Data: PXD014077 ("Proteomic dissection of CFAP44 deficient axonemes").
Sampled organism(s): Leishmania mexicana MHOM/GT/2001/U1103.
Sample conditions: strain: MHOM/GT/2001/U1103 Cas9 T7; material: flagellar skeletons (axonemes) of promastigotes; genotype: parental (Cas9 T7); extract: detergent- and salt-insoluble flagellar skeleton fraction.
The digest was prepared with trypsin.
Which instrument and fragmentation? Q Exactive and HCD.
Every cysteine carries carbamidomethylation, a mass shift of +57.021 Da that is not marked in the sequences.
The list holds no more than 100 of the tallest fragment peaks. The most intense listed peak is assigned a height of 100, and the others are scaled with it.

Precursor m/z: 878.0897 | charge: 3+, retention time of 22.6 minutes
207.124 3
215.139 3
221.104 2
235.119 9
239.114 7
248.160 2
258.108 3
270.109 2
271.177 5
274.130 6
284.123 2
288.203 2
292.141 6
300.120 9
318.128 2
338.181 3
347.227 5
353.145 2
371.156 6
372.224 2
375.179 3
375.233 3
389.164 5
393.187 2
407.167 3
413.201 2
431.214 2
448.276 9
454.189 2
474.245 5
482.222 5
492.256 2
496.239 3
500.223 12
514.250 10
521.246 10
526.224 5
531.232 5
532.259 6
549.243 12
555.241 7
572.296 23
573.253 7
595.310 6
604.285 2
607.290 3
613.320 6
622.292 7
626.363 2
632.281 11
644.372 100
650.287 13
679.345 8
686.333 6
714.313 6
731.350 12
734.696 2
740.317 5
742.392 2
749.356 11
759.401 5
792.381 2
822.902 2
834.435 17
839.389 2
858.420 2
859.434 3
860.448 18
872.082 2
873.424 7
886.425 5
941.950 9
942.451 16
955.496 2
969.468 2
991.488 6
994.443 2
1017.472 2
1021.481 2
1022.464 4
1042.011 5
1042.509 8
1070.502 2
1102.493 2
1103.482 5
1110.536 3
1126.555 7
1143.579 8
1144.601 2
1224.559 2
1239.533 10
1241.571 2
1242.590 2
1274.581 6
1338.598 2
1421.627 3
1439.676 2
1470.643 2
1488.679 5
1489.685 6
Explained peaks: internal PH-CO at 207.12 | internal HT-H2O at 221.10 | internal PH at 235.12 | internal HT at 239.11 | b3 at 258.11 | internal DGP at 270.11 | y2-NH3 at 271.18 | internal DPA at 284.12 | y2 at 288.20 | internal GPH at 292.14 | internal HTV at 338.18 | b8++ at 375.18 | y3 at 375.23 | internal TTAD at 389.16 | internal GPHT at 393.19 | internal DGPH at 407.17 | a6 at 521.25 | b6-H2O at 531.23 | b6 at 549.24 | y11++ at 572.30 | a7 at 622.29 | y6-H2O at 626.36 | b7-H2O at 632.28 | y6 at 644.37 | b7 at 650.29 | y13++ at 679.35 | b8-H2O at 731.35 | b8 at 749.36 | y7 at 759.40 | y16++ at 822.90 | a9 at 858.42 | prec-NH3+++ at 872.08 | y17++ at 873.42 | b9 at 886.43 | y18++ at 941.95 | y18++ M+1 at 942.45 | y9-NH3 at 955.50 | b10-H2O at 969.47 | y19++ at 991.49 | b20++ at 994.44 | y20++ at 1042.01 | y20++ M+1 at 1042.51 | b11-H2O at 1070.50 | y21++ at 1110.54 | y11-NH3 at 1126.56 | y11 at 1143.58 | y12-NH3 at 1241.57 | b13 at 1274.58 | b15-H2O at 1470.64 | b15 at 1488.68 | b15 M+1 at 1489.69
Top candidate: AADGPHTVHTTADVDGNGRDPATSIR selected as M+1 [0.99]
PTMs: none | Elemental formula: C107H171N37O41 | Calculated monoisotopic mass: 2630.2433 Da | Intensity explained: 62% | Cleavages seen: 13 of 25 | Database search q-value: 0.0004 | Source protein: Uncharacterized protein (LMXM_30_1680, E9B1W8) | Species: Leishmania mexicana